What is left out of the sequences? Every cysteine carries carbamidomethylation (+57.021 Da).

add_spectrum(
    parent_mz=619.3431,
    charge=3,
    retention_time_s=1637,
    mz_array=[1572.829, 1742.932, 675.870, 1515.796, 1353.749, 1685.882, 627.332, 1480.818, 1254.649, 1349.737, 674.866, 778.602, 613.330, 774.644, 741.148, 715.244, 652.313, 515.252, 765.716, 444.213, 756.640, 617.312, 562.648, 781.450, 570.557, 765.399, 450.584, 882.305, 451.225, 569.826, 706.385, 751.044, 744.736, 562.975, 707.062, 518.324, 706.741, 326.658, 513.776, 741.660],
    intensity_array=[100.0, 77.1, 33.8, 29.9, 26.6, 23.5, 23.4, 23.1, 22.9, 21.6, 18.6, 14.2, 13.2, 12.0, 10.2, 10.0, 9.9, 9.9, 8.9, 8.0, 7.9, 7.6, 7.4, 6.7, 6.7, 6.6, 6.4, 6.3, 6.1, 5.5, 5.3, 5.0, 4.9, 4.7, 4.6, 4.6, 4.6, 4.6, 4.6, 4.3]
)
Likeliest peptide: IGLGYVDLFLLHAPGDR, probability 99%
Calculated monoisotopic mass: 1854.9992 Da | Precursor mass error: +4.4 ppm | Explained intensity: 51% | Bond coverage: 10 of 16 | Neutral mass: 1855.007 Da | Residues whose order the peaks leave open: Y5-V6, L8-L10, P14-R17
What each peak is: y6++ 326.66; y4 444.21; y5 515.25; y10++ 569.83; precursor-H2O+++ 613.33; y11++ 627.33; y6 652.31; y7 765.40; y13 1515.80; y14 1572.83; y15 1685.88; y16 1742.93

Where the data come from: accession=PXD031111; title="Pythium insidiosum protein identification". Sample: Pythium sp. PV So7. The sample: strain: Pi-S; material: cell-free culture filtrate; medium: Sabouraud dextrose broth; time: 7 days; treatment: 37 °C (body temperature). Proteins were subjected to digestion with trypsin. Mass spectrometer used: Bruker Daltonics micrOTOF series.